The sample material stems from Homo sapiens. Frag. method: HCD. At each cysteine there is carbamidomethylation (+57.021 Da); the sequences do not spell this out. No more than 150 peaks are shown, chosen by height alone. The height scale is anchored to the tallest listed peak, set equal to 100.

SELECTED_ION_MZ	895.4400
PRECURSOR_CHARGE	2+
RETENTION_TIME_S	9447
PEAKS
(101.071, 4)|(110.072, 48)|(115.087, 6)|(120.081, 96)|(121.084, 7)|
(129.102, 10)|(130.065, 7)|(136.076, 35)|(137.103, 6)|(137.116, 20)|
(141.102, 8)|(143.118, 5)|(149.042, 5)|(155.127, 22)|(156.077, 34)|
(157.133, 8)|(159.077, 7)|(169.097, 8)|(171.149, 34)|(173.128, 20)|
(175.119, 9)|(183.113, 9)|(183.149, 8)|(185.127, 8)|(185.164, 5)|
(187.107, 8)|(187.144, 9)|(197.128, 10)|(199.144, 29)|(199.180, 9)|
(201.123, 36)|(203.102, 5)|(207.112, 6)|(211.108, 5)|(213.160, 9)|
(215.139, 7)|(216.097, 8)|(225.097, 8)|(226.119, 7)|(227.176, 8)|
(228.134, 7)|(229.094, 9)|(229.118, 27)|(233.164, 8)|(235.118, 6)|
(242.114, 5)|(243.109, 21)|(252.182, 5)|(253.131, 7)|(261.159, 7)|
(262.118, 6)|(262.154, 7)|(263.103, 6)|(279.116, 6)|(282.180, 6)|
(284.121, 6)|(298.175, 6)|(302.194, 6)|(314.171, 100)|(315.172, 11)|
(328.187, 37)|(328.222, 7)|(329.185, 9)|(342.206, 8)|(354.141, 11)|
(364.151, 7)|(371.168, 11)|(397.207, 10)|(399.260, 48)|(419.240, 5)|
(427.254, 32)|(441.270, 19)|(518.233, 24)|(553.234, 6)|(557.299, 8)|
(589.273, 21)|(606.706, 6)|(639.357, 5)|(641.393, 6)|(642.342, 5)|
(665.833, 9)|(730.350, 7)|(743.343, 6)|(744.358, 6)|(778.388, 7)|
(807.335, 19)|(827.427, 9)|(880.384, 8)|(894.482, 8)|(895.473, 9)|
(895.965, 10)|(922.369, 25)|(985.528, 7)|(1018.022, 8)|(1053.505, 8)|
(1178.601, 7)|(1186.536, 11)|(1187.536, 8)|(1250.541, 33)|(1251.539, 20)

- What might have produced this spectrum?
  VVDLITNLDM[+15.9949]AAFQSH
Reliability: secure, 99%

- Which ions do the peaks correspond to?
  y1 = 156.077; y2 = 243.109; y3 = 371.168; y4 = 518.233; y5 = 589.273; y8 = 922.369; y11 = 1250.541; b2 = 199.144; b3 = 314.171; b4 = 427.254; b6 = 641.393; y2-18 = 225.097; y3-17 = 354.141; y7-64 = 743.343; y13-17(2+) = 730.350; a2 = 171.149; a4 = 399.260; internal IT-28 = 187.144; internal IT-18 = 197.128; internal LI-28 = 199.180; internal DL-28 = 201.123; internal IT = 215.139; internal TN = 216.097; internal LI = 227.176; internal NL = 228.134; internal DL = 229.118; internal VDL = 328.187; internal LIT = 328.222; internal VDLI = 441.270; imm. Q = 101.071; imm. H = 110.072; imm. F = 120.081; imm. F 13C = 121.084; b3 13C = 315.172; y11 13C = 1251.539

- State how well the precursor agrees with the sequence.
  The m/z should be 895.4431 in theory, so the error is -3.5 ppm.

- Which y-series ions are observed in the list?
  y1, y2, y3, y4, y5, y8 and y11.

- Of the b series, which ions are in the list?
  b2, b3, b4 and b6.

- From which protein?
  E3 ubiquitin-protein ligase HUWE1 (HUWE1, Q7Z6Z7), residues 435 to 450.